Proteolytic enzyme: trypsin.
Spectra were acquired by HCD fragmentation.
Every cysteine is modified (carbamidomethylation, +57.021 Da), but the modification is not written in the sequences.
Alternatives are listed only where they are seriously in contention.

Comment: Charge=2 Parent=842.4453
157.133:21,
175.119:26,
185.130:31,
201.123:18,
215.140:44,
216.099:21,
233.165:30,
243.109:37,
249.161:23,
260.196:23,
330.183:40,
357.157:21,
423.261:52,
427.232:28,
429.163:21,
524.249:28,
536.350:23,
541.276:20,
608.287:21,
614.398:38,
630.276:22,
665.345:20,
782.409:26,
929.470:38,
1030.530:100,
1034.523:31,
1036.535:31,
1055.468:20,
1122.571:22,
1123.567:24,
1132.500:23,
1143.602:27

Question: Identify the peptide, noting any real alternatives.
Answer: IANQNITFDMIYIK, confident

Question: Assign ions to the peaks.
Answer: 157.13 a2, 185.13 b2, 215.14 internal-IT, 243.11 internal-NQ, 260.20 y2, 423.26 y3, 427.23 b4, 524.25 b5-17, 536.35 y4, 541.28 b5, 782.41 y6, 929.47 y7, 1030.53 y8, 1143.60 y9

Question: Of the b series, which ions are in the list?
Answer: b2, b4 and b5.

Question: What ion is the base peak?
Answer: The peak at m/z 1030.530 is assigned to y8, which represents the last 8 residues (TFDMIYIK), charge 1+.